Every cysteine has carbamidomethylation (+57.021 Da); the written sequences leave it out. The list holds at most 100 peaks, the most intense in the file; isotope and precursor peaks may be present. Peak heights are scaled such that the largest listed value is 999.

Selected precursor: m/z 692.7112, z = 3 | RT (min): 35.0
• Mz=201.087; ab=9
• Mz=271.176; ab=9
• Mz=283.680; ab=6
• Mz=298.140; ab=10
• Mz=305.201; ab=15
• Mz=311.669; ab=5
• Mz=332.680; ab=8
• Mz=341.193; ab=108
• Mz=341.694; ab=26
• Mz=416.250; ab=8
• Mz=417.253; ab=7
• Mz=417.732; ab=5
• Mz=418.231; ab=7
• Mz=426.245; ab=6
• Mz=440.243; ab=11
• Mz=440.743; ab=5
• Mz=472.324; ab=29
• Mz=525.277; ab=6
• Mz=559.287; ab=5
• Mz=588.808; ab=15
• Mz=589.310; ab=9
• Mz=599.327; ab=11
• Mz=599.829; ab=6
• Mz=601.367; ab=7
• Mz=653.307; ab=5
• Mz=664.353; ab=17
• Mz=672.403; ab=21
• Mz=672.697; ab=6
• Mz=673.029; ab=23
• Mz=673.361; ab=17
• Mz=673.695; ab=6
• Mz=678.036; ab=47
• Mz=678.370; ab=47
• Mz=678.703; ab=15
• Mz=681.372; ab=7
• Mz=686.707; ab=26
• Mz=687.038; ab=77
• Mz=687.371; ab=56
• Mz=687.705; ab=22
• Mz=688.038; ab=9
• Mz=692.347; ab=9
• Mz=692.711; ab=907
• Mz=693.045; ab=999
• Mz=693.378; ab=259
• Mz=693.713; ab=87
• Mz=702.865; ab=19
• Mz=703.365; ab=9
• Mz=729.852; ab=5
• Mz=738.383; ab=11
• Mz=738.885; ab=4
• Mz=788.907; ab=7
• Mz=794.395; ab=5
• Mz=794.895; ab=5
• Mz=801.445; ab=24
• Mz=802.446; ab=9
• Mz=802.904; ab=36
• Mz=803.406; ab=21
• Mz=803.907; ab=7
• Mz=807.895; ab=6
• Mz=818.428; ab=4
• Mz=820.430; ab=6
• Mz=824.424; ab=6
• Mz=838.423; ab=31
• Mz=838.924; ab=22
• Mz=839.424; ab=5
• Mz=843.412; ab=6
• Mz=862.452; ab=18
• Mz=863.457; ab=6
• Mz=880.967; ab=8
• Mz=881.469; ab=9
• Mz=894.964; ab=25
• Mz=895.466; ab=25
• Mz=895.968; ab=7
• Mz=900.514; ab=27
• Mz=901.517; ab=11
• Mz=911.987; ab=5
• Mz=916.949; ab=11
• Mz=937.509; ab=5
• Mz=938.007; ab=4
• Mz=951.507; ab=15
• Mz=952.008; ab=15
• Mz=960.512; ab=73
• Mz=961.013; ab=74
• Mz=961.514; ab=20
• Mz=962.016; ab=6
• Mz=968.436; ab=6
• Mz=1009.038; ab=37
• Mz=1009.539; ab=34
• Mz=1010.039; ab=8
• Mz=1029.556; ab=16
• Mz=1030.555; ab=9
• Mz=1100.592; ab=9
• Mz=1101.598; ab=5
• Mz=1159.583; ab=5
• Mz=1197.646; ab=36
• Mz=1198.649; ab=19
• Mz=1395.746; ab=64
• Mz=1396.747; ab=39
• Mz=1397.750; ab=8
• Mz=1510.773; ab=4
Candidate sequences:
- RPVGRDPTPAEVEAEALIR (0.99)
Formula: C89H150N28O29; Monoisotopic mass: 2075.1124 Da; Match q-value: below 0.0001; Protein match: ER membrane protein complex subunit 1 (CTHT_0014680, G0S1S9); Location: 1449-1467; Species: Chaetomium thermophilum; Neutral mass: 2075.112 Da; Order not shown by the fragments: G4-R5, P7-T8
Matched peaks: y4+ (472.324) | y5+ +E (601.367) | y6+ +A (672.403) | y7+ +E (801.445) | y8+ +V (900.514) | y9+ +E (1029.556) | y10+ +A (1100.592) | y11+ +P (1197.646) | y11++ (599.327) | y13+ +PT (1395.746) | y14+ +D (1510.773) | y16++ +GR (862.452) | y17++ +V (911.987) | y18++ +P (960.512) | b5++ (283.680) | b6+ +D (681.372) | b6++ (341.193) | b8++ +PT (440.243) | b11++ +PAE (588.808) | b13++ +VE (702.865) | b14++ +A (738.383) | b15++ +E (802.904) | b16++ +A (838.423) | b17++ +L (894.964) | b18++ +I (951.507) | y2-NH3+ (271.176) | b6-NH3+ (664.353) | b6-NH3++ (332.680) | b11-NH3+ (1159.583) | b15-NH3++ (794.395) | precursor-H2O+++ (686.707) | precursor-NH3+++ (687.038) | precursor+++ (692.711) | int(AE) (201.087) | int(PAE) (298.140) | int(PVGRD) (525.277) | b6++ M+1 (341.694) | b8++ M+1 (440.743) | b11++ M+1 (589.310) | y11++ M+1 (599.829) | precursor-NH3+++ M+1 (687.371) | precursor-NH3+++ M+2 (687.705) | precursor-NH3+++ M+3 (688.038) | precursor+++ M+1 (693.045) | precursor+++ M+2 (693.378) | precursor+++ M+3 (693.713) | b13++ M+1 (703.365) | b14++ M+1 (738.885) | b15-NH3++ M+1 (794.895) | y7+ M+1 (802.446) | b15++ M+1 (803.406) | b15++ M+2 (803.907) | b16++ M+1 (838.924) | b16++ M+2 (839.424) | b17++ M+1 (895.466) | b17++ M+2 (895.968) | y8+ M+1 (901.517) | b18++ M+1 (952.008) | y18++ M+1 (961.013) | y18++ M+2 (961.514) | y18++ M+3 (962.016) | y9+ M+1 (1030.555) | y10+ M+1 (1101.598) | y11+ M+1 (1198.649) | y13+ M+1 (1396.747) | y13+ M+2 (1397.750)

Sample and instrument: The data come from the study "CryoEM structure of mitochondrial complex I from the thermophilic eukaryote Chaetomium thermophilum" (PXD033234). Derived from Thermochaetoides thermophila. Sample conditions: material: purified mitochondrial complex I. Digestion: trypsin. Data were collected with HCD fragmentation on Orbitrap Fusion Lumos.